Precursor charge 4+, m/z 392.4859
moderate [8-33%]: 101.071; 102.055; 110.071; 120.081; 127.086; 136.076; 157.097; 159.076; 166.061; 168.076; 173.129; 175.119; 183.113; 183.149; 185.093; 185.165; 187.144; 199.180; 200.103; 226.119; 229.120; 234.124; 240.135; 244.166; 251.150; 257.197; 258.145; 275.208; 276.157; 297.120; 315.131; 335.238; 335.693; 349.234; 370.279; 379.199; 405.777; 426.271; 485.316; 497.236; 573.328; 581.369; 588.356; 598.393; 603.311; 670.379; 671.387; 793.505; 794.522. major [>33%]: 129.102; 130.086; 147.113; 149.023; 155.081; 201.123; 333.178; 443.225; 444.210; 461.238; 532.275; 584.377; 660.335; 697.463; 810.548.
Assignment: KKVEVLLPGAAQGEK (99%)
Modified residues: none; Formula: C70H123N19O21; Theoretical neutral mass: 1565.9141 Da; Explained intensity: 64%; Bond coverage: 12 of 14; Stretches of unproven order: V3-E4
Fragment assignments:
101.071	imm Q
102.055	imm E
127.086	internal PG-CO
129.102	b2++
130.086	y1-NH3+
147.113	y1+
155.081	internal PG
200.103	internal AQ
201.123	internal VE-CO
226.119	internal PGA
229.120	internal VE
257.197	b2+
258.145	y2-H2O+
276.157	y2+
297.120	internal QGE-H2O
315.131	internal QGE
333.178	y3+
349.234	b6++
379.199	y8++
405.777	b7++
443.225	y4-H2O+
444.210	y4-NH3+
461.238	y4+
485.316	b4+
532.275	y5+
584.377	b5+
603.311	y6+
660.335	y7+
697.463	b6+
810.548	b7+

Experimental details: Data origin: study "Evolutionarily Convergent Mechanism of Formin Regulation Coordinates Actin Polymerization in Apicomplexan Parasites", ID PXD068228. The sample originates from Toxoplasma gondii ME49. Recorded for this sample: strain: ME49; extract: in-gel tryptic digest. Cleavage enzyme: trypsin. Data acquired on Orbitrap Eclipse.